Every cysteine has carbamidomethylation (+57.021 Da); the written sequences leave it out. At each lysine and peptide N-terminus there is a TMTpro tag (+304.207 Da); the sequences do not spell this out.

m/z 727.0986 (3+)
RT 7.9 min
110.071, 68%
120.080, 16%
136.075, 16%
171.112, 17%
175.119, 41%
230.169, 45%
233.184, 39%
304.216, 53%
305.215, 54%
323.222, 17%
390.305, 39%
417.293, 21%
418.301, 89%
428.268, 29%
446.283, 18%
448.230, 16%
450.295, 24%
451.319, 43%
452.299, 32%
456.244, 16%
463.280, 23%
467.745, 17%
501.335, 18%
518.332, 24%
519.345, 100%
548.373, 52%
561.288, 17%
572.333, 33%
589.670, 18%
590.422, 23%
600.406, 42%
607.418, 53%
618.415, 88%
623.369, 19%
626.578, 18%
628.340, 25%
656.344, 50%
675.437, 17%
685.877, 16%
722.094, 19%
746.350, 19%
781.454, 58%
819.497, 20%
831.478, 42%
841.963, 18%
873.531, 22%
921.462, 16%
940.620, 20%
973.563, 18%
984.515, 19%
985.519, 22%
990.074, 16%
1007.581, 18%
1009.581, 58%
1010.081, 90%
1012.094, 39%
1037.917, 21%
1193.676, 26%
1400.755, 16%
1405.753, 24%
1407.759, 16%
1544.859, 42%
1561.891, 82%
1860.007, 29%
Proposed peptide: LTVPTGLSVTSPDKR 99%
PTMs: only the fixed ones
Chemical formula: C84[13C]14H169N21[15N]4O29
Calculated mass: 2178.2869 Da
Error: -5.9 ppm
Explained intensity: 42%
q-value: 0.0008
Species: Homo sapiens
Precursor neutral mass: 2178.274 Da
Ion assignments: b2 519.345, b1 418.301, b3 618.415, y12 1561.891, y12^2+ 781.454, intact tag 305.215, y2^2+ 304.216, y2 607.418, b3-H2O 600.406, y12-NH3 1544.859, y1 175.119, a1 390.305, y8 1193.676, a3 590.422, b6 873.531, y4 819.497, y6 1007.581, b2-H2O 501.335, internal PTGLS 456.244

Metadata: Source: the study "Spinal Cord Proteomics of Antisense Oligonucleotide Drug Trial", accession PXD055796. The sample is from Homo sapiens. Conditions of this sample: run type: fraction series; material: spinal cord tissue; extract: high-pH reversed-phase peptide fraction; fraction: 28. The proteins were cleaved with trypsin. Data were collected with HCD fragmentation on Orbitrap Astral.